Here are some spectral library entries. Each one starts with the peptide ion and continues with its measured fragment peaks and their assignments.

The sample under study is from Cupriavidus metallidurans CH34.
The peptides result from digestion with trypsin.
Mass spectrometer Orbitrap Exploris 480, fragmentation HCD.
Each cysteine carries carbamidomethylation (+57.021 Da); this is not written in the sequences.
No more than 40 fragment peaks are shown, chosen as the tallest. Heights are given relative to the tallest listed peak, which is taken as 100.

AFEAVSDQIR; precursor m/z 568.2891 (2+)
120.081:20.6 = immonium F
129.102:8.6
136.075:9.4
141.102:10.8
142.122:4.7
143.117:5.6
147.113:5.2
155.081:3.8
157.133:3.9
169.097:6.3
175.119:12.9 = y1+
187.144:100.0
191.118:20.7 = a2+
200.102:8.2
215.139:12.8
218.150:4.5
219.112:9.9 = b2+
226.118:6.5
272.162:7.2
346.208:7.0
348.154:4.1 = b3+
416.263:4.8 = y3+
417.246:6.2
444.247:5.3
488.284:6.1
489.285:7.1
565.297:5.5
588.355:4.0
618.319:12.0 = y5+
627.356:4.3
717.390:8.4 = y6+
720.392:4.5
733.381:3.8
767.390:5.1
788.425:10.8 = y7+
791.431:4.5
802.900:6.1
917.468:11.6 = y8+
919.489:14.8
920.489:25.2
Est. probability: 99%

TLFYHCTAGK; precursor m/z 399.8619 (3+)
129.066:22.7 = AG internal
129.102:47.8 = y1-H2O+
130.086:24.9 = y1-NH3+
136.076:40.5 = immonium Y
139.087:6.4
140.070:7.4
141.102:6.9
143.082:8.0
143.117:12.5
147.113:24.9 = y1+
157.098:10.3
175.119:13.4
187.144:100.0 = a2+
200.103:25.9
204.134:14.6 = y2+
207.112:6.4
215.139:13.7 = b2+
226.119:6.4
233.163:12.3
243.146:11.5
254.113:8.2
258.109:6.3
271.141:11.7
283.143:24.7
298.098:10.5 = HC internal
301.130:6.8 = YH internal
311.136:8.7
337.157:31.0 = y6++
376.219:8.0 = y4+
391.145:7.7
418.690:8.8 = y7++
441.685:6.0
448.200:9.6 = FYH internal
500.207:8.0
536.251:25.0 = y5+
564.259:11.2
673.306:22.9 = y6+
674.317:7.5
701.359:6.0
836.375:7.5 = y7+
Est. probability: 99%

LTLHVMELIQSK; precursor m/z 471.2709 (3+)
147.113:26.2 = y1+
157.943:26.9
159.093:26.8
175.120:37.2
177.102:50.9
185.165:54.6
187.144:70.3 = a2+
209.140:45.3 = HV-CO internal
215.140:41.0 = b2+
223.155:28.1 = LH-CO internal
234.145:80.5 = y2+
237.133:55.5 = HV internal
241.513:26.6
243.135:27.8 = EL internal
251.151:75.3 = LH internal
311.024:27.1
344.193:60.1 = y3-H2O+
345.177:67.8 = y3-NH3+
350.166:34.9
352.198:100.0 = TLH internal
360.159:27.8 = VME internal
362.205:52.5 = y3+
475.289:59.3 = y4+
542.795:59.9 = y9++
543.287:33.4
564.343:30.2 = b5+
588.370:45.8 = y5+
610.307:27.5
717.408:57.7 = y6+
723.378:30.2
739.485:46.1
824.438:37.6 = b7+
848.455:68.2 = y7+
869.487:32.9
948.555:28.3
Est. probability: 99%

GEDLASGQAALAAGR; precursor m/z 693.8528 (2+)
147.113:11.1
152.056:11.2
159.076:15.6 = a2+
175.119:11.5 = y1+
187.071:29.0 = b2+
201.123:13.4 = DL-CO internal
219.149:12.0
229.119:16.7 = DL internal
232.141:12.5 = y2+
302.098:66.8 = b3+
303.176:15.7 = y3+
328.114:6.5
357.249:6.5
364.661:6.4
373.132:8.3
374.214:15.2 = y4+
387.189:14.9 = DLAS internal
415.196:8.5
421.206:14.4
429.718:8.3
430.211:17.7
440.214:7.0
458.225:8.7
471.181:10.6
487.300:10.5 = y5+
558.340:19.7 = y6+
629.370:23.8 = y7+
647.327:11.7
747.369:9.8
757.432:11.4 = y8+
814.457:46.9 = y9+
815.448:16.8
835.464:11.7
836.456:6.0
901.484:100.0 = y10+
972.518:64.6 = y11+
1037.469:6.5
1038.497:6.9
1085.582:5.9
1201.641:6.5
Est. probability: 99%

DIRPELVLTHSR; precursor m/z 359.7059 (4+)
156.102:15.6
157.133:24.7
171.149:22.0
175.119:38.8 = y1+
185.165:33.6
199.108:15.9
200.108:25.2 = y3++
201.123:83.7 = a2+
215.139:16.9 = LT internal
219.149:28.0
239.114:12.7 = TH internal
250.632:15.8 = y4++
253.166:13.6
254.162:11.8 = RP internal
262.150:29.2 = y2+
266.160:11.5
284.172:19.4
307.174:24.5 = y5++
325.199:14.5
329.663:90.0
330.160:53.0
331.155:17.3
340.194:15.4
350.673:12.9
355.210:12.7
383.205:23.2 = RPE internal
385.218:19.6 = b3+
391.234:37.6
399.210:46.1 = y3+
404.195:13.0
496.290:43.9 = IRPE internal
500.257:100.0 = y4+
519.329:12.5
567.367:12.3
571.300:16.3
595.352:29.9
611.316:20.7 = b5+
613.338:61.6 = y5+
632.411:17.8
734.366:28.3
Est. probability: 99%

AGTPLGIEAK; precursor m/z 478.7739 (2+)
113.071:14.6
129.066:18.0 = b2+
129.102:46.2 = y1-H2O+
130.086:21.6 = y1-NH3+
136.076:7.8
143.118:14.9
147.113:44.8 = y1+
153.102:28.6
159.077:13.5
171.113:23.4
181.097:22.7
183.149:48.4
184.108:39.7
187.107:9.4
200.139:9.3 = y2-H2O+
202.119:10.2 = a3+
211.144:19.1
218.150:71.3 = y2+
230.113:18.3 = b3+
268.165:22.2 = PLG internal
294.181:16.2
300.156:12.1 = GIE internal
329.182:24.9 = y3-H2O+
347.192:18.5 = y3+
353.254:11.7
364.220:24.2 = y7++
364.722:79.6
371.194:10.3 = GIEA internal
406.240:27.4
434.751:24.3
460.280:8.0 = y4+
510.292:9.8 = PLGIE internal
511.297:13.9
517.298:72.2 = y5+
518.301:75.4
582.335:7.7
630.382:32.6 = y6+
631.384:73.2
727.435:27.9 = y7+
728.438:100.0
Est. probability: 99%